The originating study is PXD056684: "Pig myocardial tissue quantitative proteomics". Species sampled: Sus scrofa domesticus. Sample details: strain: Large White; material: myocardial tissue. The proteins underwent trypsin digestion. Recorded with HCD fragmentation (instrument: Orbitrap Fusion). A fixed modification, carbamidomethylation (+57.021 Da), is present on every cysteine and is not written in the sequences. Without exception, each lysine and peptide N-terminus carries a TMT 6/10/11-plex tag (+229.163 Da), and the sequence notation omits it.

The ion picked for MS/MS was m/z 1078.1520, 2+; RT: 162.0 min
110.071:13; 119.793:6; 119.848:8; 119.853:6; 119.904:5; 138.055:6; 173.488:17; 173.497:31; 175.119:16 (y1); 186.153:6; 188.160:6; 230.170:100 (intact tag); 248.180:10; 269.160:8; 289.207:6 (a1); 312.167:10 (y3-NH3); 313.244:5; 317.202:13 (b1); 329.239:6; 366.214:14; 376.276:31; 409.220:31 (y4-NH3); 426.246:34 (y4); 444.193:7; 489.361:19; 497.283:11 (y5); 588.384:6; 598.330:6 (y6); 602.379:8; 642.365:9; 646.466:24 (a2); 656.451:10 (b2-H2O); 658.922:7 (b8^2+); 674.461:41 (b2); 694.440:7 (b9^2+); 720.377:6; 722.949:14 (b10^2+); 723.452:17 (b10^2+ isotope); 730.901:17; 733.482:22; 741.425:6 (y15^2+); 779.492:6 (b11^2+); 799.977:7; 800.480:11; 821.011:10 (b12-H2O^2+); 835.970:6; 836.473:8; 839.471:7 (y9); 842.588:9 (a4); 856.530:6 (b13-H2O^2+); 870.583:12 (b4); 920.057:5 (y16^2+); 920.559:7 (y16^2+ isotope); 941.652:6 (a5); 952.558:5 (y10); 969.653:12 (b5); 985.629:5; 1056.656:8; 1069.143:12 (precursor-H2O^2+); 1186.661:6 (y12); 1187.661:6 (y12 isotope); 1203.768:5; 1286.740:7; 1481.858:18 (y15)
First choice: SKPVVSFIAGLTAPPGR
Confidence in the match: secure
Modified residues: only the fixed ones
Monoisotopic mass: 2154.2931 Da
Share of listed intensity explained: 59%
Bond coverage: 12 of 16
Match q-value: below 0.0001
Protein match: Succinate--CoA ligase [ADP/GDP-forming] subunit alpha, mitochondrial (SUCLG1, O19069)
Measured neutral mass: 2154.289 Da